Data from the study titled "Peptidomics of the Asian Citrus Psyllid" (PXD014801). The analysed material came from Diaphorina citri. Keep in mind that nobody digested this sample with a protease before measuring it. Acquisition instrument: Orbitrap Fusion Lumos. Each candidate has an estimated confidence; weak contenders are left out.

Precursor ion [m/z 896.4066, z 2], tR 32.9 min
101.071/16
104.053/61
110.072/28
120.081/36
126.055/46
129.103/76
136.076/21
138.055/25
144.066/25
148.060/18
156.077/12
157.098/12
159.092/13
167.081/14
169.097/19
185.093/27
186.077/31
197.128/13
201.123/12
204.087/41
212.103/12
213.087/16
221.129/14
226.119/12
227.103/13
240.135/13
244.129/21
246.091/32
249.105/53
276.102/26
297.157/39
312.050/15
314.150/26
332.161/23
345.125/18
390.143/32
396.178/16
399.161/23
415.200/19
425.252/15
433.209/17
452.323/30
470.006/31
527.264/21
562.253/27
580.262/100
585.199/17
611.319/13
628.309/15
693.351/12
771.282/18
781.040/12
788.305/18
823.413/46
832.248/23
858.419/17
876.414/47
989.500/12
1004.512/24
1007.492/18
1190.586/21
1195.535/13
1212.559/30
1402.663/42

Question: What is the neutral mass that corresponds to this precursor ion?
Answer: 1790.799 Da = 2 × (m/z − 1.00728).

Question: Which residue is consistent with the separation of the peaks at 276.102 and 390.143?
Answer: Delta = 114.041; match: asparagine (N) (residue mass 114.043).

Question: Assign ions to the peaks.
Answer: 101.071 immonium Q | 104.053 immonium M | 120.081 immonium F | 148.060 y1 | 159.092 immonium W | 249.105 y2 | 276.102 b3 | 297.157 PAQ internal | 314.150 PSF-H2O internal | 332.161 PSF internal | 390.143 b4 | 396.178 y3 | 425.252 KPAQ internal | 433.209 PSFT internal | 527.264 PDWK internal | 562.253 y5-H2O | 580.262 y5 | 585.199 b6-NH3 | 628.309 PAQPSF internal | 771.282 b7-NH3 | 788.305 b7 | 876.414 y8 | 1004.512 y9 | 1190.586 y10 | 1195.535 b11-NH3 | 1212.559 b11 | 1402.663 y12

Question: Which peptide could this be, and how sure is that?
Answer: SGMNPDWKPAQPSFTE
Estimated confidence: 99%
Competing matches: none close

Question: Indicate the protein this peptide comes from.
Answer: NADH dehydrogenase [ubiquinone] 1 beta subcomplex subunit 10 (LOC103522507, A0A3Q0JMM6), residues 65 to 80.